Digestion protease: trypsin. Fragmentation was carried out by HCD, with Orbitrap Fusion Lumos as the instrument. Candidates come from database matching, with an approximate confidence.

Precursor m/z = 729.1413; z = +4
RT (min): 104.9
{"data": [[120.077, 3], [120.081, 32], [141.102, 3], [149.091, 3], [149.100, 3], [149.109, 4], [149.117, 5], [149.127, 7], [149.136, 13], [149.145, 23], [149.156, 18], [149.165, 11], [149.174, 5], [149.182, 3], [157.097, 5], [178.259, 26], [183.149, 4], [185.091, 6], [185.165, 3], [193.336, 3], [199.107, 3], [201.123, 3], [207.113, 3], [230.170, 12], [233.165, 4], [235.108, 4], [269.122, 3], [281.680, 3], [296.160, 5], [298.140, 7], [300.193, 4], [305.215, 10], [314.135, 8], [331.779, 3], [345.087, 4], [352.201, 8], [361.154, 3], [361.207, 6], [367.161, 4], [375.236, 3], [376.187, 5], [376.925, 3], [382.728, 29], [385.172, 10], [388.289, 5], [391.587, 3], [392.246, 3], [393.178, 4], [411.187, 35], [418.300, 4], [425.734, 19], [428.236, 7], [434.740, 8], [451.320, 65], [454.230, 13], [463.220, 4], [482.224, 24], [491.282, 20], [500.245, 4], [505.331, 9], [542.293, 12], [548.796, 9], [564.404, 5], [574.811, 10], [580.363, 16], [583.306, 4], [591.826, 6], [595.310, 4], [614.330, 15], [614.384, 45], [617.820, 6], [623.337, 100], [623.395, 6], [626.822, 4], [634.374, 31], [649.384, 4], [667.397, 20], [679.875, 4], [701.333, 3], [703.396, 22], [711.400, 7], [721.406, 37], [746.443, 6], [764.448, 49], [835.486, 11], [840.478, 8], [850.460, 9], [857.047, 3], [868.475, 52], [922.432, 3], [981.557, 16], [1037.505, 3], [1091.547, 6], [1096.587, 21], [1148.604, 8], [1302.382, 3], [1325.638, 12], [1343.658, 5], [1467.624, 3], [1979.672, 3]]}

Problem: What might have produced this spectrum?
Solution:
* [+304.2071]-SLESFLDC[+57.0215]SLVLPPTDAPSEK[+304.2071]: 99%

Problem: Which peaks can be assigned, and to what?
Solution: y9^2 = 623.337, y1 = 451.320, b5 = 868.475, y4 = 764.448, b4 = 721.406, int(PPTD) = 411.187, imm. F = 120.081, b3 = 634.374, y4^2 = 382.728, int(PPTDA) = 482.224, b4-18 = 703.396, b7 = 1096.587, y3 = 667.397, b6 = 981.557, y2 = 580.363, y9-18^2 = 614.330, b9-18 = 1325.638, y5 = 835.486, whole tag = 305.215, y8^2 = 574.811, int(PTDA) = 385.172, b5-18 = 850.460, b2 = 505.331, a5 = 840.478, int(PTD) = 314.135, y8 = 1148.604, int(PS) = 185.091, y4-18 = 746.443, int(PPT) = 296.160, int(PS-28) = 157.097, int(FLD) = 376.187, b9 = 1343.658, int(SF) = 235.108, int(SFLD) = 463.220, y10^2 = 679.875, int(SLV) = 300.193, y3-18 = 649.384, int(SL) = 201.123, b1 = 392.246, int(PT) = 199.107, int(C[+57.0215]SL) = 361.154, y2-18^2 = 281.680, int(SF-28) = 207.113

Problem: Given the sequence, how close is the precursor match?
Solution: The calculated m/z comes out at 729.1407, for an error of +0.8 ppm.

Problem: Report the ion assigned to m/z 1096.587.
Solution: That's b7 at m/z 1096.587, in other words the first 7 residues (SLESFLD), charge 1+.